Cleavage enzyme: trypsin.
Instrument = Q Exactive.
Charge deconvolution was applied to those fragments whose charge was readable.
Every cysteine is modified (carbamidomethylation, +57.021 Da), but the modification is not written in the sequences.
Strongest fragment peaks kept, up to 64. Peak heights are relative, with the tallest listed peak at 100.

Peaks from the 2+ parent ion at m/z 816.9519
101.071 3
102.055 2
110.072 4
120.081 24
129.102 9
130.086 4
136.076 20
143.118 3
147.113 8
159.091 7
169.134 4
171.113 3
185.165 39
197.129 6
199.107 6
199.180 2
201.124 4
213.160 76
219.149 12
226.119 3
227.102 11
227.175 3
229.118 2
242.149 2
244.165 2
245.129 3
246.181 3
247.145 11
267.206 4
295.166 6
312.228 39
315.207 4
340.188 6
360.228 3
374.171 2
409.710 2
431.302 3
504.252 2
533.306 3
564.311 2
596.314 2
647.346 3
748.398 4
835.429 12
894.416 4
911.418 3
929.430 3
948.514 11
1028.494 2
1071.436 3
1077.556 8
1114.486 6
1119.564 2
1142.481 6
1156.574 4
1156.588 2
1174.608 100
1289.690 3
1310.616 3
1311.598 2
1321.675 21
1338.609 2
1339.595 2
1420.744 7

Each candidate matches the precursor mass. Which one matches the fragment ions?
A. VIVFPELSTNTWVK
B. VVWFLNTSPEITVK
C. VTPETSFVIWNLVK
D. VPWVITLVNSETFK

Choice A (VIVFPELSTNTWVK). Ion matches (b and y): 13 for A, 2 for B, 3 for C and 2 for D.

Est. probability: 99%
Ion assignments:
- imm(E), 102.055
- imm(F), 120.081
- y1-H2O, 129.102
- y1-NH3, 130.086
- y1, 147.113
- imm(W), 159.091
- a2, 185.165
- int PE-CO, 199.107
- int LS, 201.124
- b2, 213.160
- int VF-CO, 219.149
- int PE, 227.102
- int FP, 245.129
- y2, 246.181
- int VF, 247.145
- b3, 312.228
- int PEL, 340.188
- int IVF, 360.228
- int FPE, 374.171
- y7-NH3²⁺, 409.710
- y4, 533.306
- y5, 647.346
- y6, 748.398
- y7, 835.429
- y8, 948.514
- y9, 1077.556
- y10-H2O, 1156.588
- y10, 1174.608
- y11, 1321.675
- y12, 1420.744